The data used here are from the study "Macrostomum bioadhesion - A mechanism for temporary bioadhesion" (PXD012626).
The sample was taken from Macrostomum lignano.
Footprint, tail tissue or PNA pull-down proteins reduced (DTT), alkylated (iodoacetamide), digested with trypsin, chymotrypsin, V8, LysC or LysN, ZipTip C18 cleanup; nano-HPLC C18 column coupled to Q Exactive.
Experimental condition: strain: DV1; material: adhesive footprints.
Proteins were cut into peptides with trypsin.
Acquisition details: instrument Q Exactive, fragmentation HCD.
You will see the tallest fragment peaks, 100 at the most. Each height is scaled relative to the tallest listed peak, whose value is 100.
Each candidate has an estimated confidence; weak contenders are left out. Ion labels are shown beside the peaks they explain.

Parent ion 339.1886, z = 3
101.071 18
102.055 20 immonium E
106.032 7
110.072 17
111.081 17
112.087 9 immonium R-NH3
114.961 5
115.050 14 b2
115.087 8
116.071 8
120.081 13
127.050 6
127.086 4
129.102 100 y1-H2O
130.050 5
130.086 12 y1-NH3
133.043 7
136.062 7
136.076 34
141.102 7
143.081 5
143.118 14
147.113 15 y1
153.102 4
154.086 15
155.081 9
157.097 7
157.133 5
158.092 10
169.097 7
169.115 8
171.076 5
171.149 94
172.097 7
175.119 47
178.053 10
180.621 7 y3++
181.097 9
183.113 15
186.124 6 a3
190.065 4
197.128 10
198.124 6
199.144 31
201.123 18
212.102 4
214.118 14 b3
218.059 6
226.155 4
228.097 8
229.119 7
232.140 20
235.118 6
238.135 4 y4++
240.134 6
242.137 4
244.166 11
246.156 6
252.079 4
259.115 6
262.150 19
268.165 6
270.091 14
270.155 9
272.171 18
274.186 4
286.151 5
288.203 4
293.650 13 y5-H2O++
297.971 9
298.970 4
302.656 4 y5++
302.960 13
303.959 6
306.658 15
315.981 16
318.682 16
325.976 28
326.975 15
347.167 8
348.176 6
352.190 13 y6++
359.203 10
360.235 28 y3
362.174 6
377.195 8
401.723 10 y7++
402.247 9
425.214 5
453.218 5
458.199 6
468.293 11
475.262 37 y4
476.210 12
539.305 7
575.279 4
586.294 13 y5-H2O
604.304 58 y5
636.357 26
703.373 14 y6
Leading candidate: GGVVVEN[Deamidated]GRK (prob. 0.99)
Mods: deamidation on N7
Monoisotopic mass: 1014.5458 Da
Precursor error: -1.8 ppm
Explained intensity: 30%
Observed mass: 1014.544 Da
Residues the ladder does not order: G8-R9